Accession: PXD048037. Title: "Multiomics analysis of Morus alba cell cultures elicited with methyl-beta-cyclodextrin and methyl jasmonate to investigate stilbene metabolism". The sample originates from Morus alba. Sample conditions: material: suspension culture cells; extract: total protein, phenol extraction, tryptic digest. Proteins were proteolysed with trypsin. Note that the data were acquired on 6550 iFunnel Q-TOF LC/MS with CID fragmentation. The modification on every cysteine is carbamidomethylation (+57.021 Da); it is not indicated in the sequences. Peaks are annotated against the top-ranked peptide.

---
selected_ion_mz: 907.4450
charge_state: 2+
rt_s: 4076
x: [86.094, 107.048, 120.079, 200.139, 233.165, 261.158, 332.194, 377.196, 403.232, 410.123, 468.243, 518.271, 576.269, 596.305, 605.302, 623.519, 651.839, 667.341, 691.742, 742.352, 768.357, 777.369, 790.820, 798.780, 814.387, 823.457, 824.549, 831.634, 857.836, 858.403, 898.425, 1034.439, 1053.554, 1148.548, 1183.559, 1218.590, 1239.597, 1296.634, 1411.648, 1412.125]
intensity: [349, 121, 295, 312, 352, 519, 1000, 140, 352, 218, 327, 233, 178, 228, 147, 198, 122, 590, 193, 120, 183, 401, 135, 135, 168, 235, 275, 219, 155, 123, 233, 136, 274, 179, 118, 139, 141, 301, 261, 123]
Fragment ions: 86.094 is imm(L/I); 120.079 is imm(F); 200.139 is y2-H2O; 233.165 is a2; 261.158 is b2; 332.194 is b3; 403.232 is b4; 468.243 is y4; 518.271 is b5; 596.305 is y5; 667.341 is y6; 768.357 is y15-H2O++; 777.369 is y15++; 898.425 is precursor-H2O++; 1053.554 is y9; 1218.590 is b12; 1239.597 is y11; 1296.634 is y12; 1411.648 is y13
Best hit: LFAADGGECLIAQSYAK
ID confidence: near certain, 99%
Modifications: only the fixed ones; Elemental formula: C80H124N20O26S; Calculated monoisotopic mass: 1812.8716 Da; Mass error: +2.1 ppm; Backbone bonds with an ion: 9 of 16; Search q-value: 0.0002; Stretches of unproven order: L1-F2, G7-E8, C9-I11, S14-K17